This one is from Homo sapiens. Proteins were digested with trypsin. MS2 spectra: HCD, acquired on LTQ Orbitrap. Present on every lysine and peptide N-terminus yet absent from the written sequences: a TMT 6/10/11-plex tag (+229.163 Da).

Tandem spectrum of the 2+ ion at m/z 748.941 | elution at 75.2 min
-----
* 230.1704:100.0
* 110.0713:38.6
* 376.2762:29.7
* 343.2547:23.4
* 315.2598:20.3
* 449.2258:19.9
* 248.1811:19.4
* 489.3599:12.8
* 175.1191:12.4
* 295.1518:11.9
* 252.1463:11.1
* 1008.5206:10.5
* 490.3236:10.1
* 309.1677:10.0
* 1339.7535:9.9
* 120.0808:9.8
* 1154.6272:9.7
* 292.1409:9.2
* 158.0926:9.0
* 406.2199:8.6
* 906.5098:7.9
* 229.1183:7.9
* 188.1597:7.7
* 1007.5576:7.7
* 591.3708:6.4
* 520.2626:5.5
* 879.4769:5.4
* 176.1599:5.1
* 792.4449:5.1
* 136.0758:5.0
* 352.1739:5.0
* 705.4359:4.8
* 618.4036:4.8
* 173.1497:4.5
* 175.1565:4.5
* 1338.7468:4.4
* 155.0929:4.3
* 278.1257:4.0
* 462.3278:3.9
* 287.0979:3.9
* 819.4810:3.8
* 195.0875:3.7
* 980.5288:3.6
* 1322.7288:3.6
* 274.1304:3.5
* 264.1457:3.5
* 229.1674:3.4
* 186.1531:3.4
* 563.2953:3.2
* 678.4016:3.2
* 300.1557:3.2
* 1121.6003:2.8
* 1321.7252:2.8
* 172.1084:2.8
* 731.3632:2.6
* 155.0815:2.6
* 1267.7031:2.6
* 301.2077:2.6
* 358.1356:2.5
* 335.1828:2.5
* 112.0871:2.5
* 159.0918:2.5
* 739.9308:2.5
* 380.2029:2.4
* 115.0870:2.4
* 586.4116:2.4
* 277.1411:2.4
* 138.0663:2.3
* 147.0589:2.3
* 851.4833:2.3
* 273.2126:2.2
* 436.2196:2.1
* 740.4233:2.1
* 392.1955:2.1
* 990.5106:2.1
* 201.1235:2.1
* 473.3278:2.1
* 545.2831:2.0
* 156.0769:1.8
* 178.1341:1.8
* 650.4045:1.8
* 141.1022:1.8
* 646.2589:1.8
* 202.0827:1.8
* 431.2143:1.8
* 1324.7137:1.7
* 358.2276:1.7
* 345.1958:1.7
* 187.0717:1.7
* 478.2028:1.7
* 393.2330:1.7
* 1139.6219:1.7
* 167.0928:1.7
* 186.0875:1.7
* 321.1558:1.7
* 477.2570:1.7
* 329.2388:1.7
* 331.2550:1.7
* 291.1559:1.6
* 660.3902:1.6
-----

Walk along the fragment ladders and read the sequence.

Precursor record: m/z 748.941 | charge 2+ | neutral mass 1495.867 Da.

The y ions, taken from the C-terminus, build up from water plus a proton (19.018):
y1 376.2762: +357.2584 = K(+229.16)
y2 489.3599: +113.0837 = L/I
y3 618.4036: +129.0437 = E
y4 705.4359: +87.0323 = S
y5 819.4810: +114.0451 = N
y6 906.5098: +87.0288 = S
y7 1007.5576: +101.0478 = T
y8 1154.6272: +147.0696 = F
MH+ minus the last y ion: 342.25 = L/I with the terminal +229.16

b series (read from the N-terminus; start 1.007, a proton):
b1 343.2547: +342.2474 = L/I with the terminal +229.16
b2 490.3236: +147.0689 = F
b3 591.3708: +101.0472 = T
b4 678.4016: +87.0308 = S
b5 792.4449: +114.0433 = N
b6 879.4769: +87.0320 = S
b7 1008.5206: +129.0437 = E
b8 1121.6003: +113.0797 = L/I
Step from the last b ion to MH+ less water: 357.26 = K(+229.16)

Peptide: IFTSNSEIK | calculated mass: 1495.865 Da. These steps cannot tell L from I.

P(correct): 0.99
Labelled peaks: 120.0808: Imm-F; 230.1704: tag ion; 315.2598: a1; 343.2547: b1; 376.2762: y1; 462.3278: a2; 489.3599: y2; 490.3236: b2; 591.3708: b3; 618.4036: y3; 650.4045: a4; 660.3902: b4-H2O; 678.4016: b4; 705.4359: y4; 739.9308: precursor-H2O²⁺; 740.4233: precursor-NH3²⁺; 792.4449: b5; 819.4810: y5; 851.4833: a6; 879.4769: b6; 906.5098: y6; 980.5288: a7; 990.5106: b7-H2O; 1007.5576: y7; 1008.5206: b7; 1121.6003: b8; 1154.6272: y8